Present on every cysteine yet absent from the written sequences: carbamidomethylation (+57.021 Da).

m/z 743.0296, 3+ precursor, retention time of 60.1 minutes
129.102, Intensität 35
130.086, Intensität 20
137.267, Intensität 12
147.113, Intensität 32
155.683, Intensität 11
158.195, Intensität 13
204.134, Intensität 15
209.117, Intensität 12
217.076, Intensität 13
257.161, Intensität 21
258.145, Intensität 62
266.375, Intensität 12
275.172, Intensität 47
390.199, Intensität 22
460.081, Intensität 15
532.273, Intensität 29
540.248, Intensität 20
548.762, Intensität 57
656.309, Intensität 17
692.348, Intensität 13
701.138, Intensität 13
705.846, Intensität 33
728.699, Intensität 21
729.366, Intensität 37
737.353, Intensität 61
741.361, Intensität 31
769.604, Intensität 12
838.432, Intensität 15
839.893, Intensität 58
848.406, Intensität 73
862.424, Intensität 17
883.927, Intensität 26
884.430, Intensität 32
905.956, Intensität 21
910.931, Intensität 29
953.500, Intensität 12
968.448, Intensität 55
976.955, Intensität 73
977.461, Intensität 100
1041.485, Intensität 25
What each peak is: no ion series assigned
Candidate sequences: unidentified

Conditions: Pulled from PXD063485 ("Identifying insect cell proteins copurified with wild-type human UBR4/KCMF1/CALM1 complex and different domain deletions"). The origin of the sample is Trichoplusia ni. Experimental condition: strain: High Five cells; material: purified recombinant human UBR4/KCMF1/CALM1 complex with copurified insect proteins; extract: HisTrap affinity and size-exclusion purification. Protease used: trypsin. Setup: Orbitrap Exploris 480, HCD.